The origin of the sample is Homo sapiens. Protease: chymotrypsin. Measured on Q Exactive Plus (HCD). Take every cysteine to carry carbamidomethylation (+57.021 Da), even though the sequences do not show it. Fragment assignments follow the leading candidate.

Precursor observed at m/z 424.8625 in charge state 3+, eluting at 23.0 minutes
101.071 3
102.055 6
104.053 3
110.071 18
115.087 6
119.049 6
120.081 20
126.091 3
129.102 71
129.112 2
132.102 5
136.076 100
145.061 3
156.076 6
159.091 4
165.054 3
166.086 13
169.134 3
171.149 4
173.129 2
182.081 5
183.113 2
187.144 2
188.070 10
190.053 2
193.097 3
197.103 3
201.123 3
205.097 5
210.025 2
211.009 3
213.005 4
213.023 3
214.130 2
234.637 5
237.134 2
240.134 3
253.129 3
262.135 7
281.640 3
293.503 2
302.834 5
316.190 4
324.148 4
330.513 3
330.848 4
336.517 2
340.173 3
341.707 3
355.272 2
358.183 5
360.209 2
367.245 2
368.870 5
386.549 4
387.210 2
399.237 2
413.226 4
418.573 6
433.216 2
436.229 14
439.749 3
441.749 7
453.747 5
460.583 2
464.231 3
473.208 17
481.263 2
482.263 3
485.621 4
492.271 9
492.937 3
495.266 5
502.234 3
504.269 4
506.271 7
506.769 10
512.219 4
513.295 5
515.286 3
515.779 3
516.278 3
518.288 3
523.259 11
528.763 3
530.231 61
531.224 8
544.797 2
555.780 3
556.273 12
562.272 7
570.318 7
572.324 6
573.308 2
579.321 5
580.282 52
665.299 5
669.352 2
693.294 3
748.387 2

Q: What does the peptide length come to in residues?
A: Peptide length = 13 residues.

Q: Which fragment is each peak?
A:
y1 +F	166.09
y4 +GRG	436.23
y5 +S	523.26
y5^2	262.14
y6 +G	580.28
b2 +RG	214.13
b4 +GS	358.18
b5 +D	473.21
b6 +G	530.23
b7 +Y	693.29
y2-H2O	205.10
y5-H2O^2	253.13
y6-H2O	562.27
y6-H2O^2	281.64
b2-NH3	197.10
b4-H2O	340.17
b6-H2O	512.22
a1	129.11
a6	502.23
a7	665.30
int. GS	145.06
immonium F	120.08
immonium Y	136.08

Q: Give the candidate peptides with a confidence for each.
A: RGGSDGYGSGRGF
Confidence: very strong

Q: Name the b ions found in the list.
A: b2, b4, b5, b6 and b7.

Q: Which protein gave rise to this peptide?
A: Heterogeneous nuclear ribonucleoproteins A2/B1 (HNRNPA2B1, P22626), residues 228 to 240.